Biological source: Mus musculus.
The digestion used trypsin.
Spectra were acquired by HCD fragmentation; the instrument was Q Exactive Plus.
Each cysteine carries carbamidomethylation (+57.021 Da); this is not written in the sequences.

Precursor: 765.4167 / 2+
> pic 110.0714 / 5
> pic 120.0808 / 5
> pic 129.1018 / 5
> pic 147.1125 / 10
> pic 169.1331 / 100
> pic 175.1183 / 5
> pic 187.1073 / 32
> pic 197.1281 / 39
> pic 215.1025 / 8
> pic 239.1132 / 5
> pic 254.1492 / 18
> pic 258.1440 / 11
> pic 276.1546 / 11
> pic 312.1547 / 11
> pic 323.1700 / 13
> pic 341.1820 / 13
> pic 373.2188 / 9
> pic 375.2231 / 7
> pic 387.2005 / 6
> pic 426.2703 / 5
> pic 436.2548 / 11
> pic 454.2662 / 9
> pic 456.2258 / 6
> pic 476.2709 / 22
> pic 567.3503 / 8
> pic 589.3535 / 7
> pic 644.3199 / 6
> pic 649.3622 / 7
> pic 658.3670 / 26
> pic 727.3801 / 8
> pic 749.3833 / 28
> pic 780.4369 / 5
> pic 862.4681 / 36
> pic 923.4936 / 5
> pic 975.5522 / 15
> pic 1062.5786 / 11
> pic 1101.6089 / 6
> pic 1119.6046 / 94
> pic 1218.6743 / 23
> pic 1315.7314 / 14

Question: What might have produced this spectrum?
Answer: DVPVGSIICITVEK
Confidence: very strong, 99%
Competing matches: -

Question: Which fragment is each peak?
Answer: y1 = 147.1125, y2 = 276.1546, y3 = 375.2231, y4 = 476.2709, y5 = 589.3535, y6 = 749.3833, y7 = 862.4681, y8 = 975.5522, y9 = 1062.5786, y10 = 1119.6046, y11 = 1218.6743, y12 = 1315.7314, y12++ = 658.3670, b2 = 215.1025, b3 = 312.1547, y1-H2O = 129.1018, y2-H2O = 258.1440, y12-H2O++ = 649.3622, a2 = 187.1073, int(VP-CO) = 169.1331, int(VP) = 197.1281, int(PVG) = 254.1492, int(PVGS) = 341.1820, int(PVGSI) = 454.2662, int(PVGSII) = 567.3503

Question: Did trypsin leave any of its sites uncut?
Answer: No missed cleavages.